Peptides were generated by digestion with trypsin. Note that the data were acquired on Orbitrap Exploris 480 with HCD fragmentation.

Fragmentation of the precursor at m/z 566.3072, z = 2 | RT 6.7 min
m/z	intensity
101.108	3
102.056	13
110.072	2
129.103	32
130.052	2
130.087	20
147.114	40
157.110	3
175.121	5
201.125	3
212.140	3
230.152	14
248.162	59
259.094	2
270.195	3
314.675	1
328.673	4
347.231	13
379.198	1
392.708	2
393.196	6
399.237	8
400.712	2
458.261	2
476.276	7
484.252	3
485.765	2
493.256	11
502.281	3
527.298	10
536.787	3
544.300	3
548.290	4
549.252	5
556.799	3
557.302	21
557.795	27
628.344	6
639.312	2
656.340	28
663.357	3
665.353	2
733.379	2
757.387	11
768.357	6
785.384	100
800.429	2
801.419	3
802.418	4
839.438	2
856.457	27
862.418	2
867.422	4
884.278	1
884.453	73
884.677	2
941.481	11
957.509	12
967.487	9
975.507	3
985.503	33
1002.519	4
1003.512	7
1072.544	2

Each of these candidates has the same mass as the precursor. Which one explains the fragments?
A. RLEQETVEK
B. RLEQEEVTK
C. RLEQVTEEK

The answer is RLEQEEVTK, option B.

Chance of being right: 99%
Peak labels: K immonium (101.108), E immonium (102.056), y1-H2O (129.103), y1-NH3 (130.087), y1 (147.114), internal-VT (201.125), y2-H2O (230.152), y2 (248.162), internal-EE (259.094), b2 (270.195), b5++ (328.673), y3 (347.231), b6++ (393.196), b3 (399.237), y4-H2O (458.261), y4 (476.276), b8-H2O++ (484.252), b8++ (493.256), b4 (527.298), parent-H2O++ (557.302), parent-NH3++ (557.795), a5 (628.344), b5-NH3 (639.312), b5 (656.340), y6 (733.379), a6 (757.387), b6-NH3 (768.357), b6 (785.384), a7 (856.457), y7 (862.418), b7-NH3 (867.422), b7 (884.453), a8 (957.509), b8-H2O (967.487), y8 (975.507), b8 (985.503)